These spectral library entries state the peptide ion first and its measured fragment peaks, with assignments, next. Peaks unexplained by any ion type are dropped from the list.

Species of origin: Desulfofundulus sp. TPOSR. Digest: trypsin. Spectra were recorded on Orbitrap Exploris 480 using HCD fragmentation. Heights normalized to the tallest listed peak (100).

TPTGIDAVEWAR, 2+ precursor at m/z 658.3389
171.114 (44) = a2
175.119 (17) = y1
199.109 (44) = b2
256.131 (9) = int. PTG
300.157 (9) = b3
357.178 (18) = b4
432.239 (13) = y3
442.269 (13) = a5
470.264 (6) = b5
484.243 (10) = int. PTGID
550.283 (7) = y10-H2O²⁺
557.292 (9) = a6
561.278 (21) = y4
585.294 (8) = b6
607.814 (52) = y11²⁺
649.333 (18) = p-H2O²⁺
660.349 (24) = y5
731.387 (45) = y6
846.414 (100) = y7
959.498 (23) = y8
1016.520 (82) = y9
1099.551 (7) = y10-H2O
1117.568 (80) = y10
How sure: 0.99